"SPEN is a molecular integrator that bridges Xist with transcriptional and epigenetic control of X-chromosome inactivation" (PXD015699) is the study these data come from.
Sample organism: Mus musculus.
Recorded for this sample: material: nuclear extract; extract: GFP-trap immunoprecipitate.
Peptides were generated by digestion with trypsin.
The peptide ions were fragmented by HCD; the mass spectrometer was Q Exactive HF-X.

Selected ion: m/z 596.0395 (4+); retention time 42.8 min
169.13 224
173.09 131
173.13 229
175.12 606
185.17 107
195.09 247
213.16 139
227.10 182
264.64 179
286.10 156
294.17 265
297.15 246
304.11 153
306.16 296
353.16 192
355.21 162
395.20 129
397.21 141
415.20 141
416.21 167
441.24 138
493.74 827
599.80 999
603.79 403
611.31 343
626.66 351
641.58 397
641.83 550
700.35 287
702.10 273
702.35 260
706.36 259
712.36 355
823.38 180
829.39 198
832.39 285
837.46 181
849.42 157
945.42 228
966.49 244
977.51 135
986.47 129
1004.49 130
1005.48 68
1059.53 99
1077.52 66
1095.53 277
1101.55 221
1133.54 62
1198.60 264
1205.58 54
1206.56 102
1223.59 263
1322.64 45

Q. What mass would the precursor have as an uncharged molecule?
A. 2380.129 Da, obtained as 4 × (m/z − 1.00728).

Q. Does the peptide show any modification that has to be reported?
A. Modifications to report: none.

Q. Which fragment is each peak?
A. [(175.12, "y1 +R"), (837.46, "y6"), (966.49, "y7 +E"), (1095.53, "y8 +E"), (1223.59, "y9 +Q"), (712.36, "y11²⁺ +TV"), (294.17, "b2 +RH"), (441.24, "b3 +F"), (264.64, "b4²⁺ +S"), (700.35, "b6 +TA"), (829.39, "b7 +E"), (415.20, "b7²⁺"), (1077.52, "y8-H2O"), (1205.58, "y9-H2O"), (1206.56, "y9-NH3"), (603.79, "y9-NH3²⁺"), (832.39, "y13-H2O²⁺"), (611.31, "b5-H2O"), (306.16, "b5-H2O²⁺")]

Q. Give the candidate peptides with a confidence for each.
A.
* RHFSTAEETVQEEEKEIYR (confidence 99%)